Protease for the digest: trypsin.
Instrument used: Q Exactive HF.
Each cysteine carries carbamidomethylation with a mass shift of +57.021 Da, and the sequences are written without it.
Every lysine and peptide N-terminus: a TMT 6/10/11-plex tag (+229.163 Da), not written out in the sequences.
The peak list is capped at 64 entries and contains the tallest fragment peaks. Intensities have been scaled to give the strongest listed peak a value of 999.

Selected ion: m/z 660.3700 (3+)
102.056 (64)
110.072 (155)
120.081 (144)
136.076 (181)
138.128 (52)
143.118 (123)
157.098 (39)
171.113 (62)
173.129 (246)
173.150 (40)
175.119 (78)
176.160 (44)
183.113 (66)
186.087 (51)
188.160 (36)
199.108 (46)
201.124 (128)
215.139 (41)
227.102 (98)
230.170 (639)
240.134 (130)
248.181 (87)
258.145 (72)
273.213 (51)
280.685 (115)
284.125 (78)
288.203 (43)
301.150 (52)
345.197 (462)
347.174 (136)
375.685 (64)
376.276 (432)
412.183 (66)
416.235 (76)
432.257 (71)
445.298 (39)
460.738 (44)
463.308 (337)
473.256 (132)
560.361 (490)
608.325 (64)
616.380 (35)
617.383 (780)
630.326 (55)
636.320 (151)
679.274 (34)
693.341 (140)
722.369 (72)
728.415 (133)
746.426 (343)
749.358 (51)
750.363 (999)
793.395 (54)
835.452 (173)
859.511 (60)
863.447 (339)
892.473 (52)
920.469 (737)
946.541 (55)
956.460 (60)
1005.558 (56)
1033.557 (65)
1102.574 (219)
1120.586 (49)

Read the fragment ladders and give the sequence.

A precursor at m/z 660.3700 with charge 3+ means a neutral mass of 1978.088 Da.

Start at 19.018 (water plus a proton) and follow the y series from the C-terminus:
y1 376.276: +357.258 = K(+229.16)
y2 463.308: +87.032 = S
y3 560.361: +97.053 = P
y4 617.383: +57.022 = G
y5 746.426: +129.043 = E
The gap from the last y ion to the whole peptide (MH+) is 1232.67, which corresponds to an open gap

Take a proton (1.007) as the start and read the b series from the N-terminus:
b1 345.197: +344.190 = D with the terminal +229.16
b2 416.235: +71.038 = A
b3 473.256: +57.021 = G
b4 636.320: +163.064 = Y
b5 693.341: +57.021 = G
b6 750.363: +57.022 = G
b7 863.447: +113.084 = L/I

From b 863.447, y 746.426 and the neutral mass: 370.23 = an open gap

Sequence with mass gaps: DAGYGGL[370.23]EGPSK. Mass does not tell L from I, so L stands for either.

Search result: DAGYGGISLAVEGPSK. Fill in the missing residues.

370.23: SLAV, 370.222 by calculation
The whole peptide comes to 1978.078 Da, against 1978.088 measured.

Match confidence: very strong, 99%
Marked peaks: [(750.363, "b6"), (617.383, "y4"), (230.170, "cleaved tag"), (560.361, "y3"), (345.197, "b1"), (376.276, "y1"), (746.426, "y5"), (863.447, "b7"), (463.308, "y2"), (173.129, "internal IS-CO"), (136.076, "Imm-Y"), (835.452, "a7"), (636.320, "b4"), (693.341, "b5"), (728.415, "y5-H2O"), (473.256, "b3"), (240.134, "internal GIS-H2O"), (201.124, "internal IS"), (143.118, "internal GI-CO"), (280.685, "y3 2+"), (284.125, "internal EGP"), (416.235, "b2"), (722.369, "a6"), (258.145, "internal GIS"), (183.113, "internal IS-H2O"), (102.056, "Imm-E"), (608.325, "a4"), (171.113, "internal GI"), (445.298, "y2-H2O")]